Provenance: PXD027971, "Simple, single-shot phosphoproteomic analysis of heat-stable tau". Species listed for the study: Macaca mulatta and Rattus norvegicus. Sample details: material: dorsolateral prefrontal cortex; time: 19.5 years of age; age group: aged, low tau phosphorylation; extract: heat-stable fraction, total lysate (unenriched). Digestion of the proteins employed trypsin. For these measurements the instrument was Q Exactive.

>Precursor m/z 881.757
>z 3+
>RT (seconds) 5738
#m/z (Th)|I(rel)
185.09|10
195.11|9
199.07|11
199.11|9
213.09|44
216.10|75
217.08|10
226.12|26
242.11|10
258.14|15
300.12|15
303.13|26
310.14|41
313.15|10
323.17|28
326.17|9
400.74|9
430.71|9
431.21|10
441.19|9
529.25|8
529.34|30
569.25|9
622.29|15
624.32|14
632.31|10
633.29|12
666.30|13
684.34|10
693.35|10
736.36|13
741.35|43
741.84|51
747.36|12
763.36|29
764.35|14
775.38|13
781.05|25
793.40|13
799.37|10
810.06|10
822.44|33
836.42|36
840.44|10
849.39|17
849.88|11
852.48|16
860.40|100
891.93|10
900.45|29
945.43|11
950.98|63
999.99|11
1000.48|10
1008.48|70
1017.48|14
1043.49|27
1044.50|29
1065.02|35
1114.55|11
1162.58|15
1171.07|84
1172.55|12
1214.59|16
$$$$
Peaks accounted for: 185.09 (int SP); 199.07 (b2-NH3); 213.09 (int PD); 216.10 (b2); 217.08 (int DT); 300.12 (int SPD); 303.13 (b3); 326.17 (int PDL); 400.74 (y6^2); 441.19 (int PDLD); 529.34 (y4); 624.32 (y11^2); 684.34 (y12-NH3^2); 736.36 (y13^2); 781.05 (y21^3); 810.06 (y22^3); 836.42 (y15^2); 891.93 (y16-NH3^2); 900.45 (y16^2); 950.98 (y17^2); 999.99 (y18-NH3^2); 1008.48 (y18^2); 1065.02 (y19^2); 1171.07 (b22^2); 1172.55 (b11); 1214.59 (y22^2)
Best hit: TNSPDLDTQSLSHSSGTDRDLLQR, 99%
Modifications: none
Cleavages seen: 12 of 23
Order not fixed by the main ion series: T1-N2, P4-D5, S10-L11, S12-H13, S14-D18, R19-D20, Q23-R24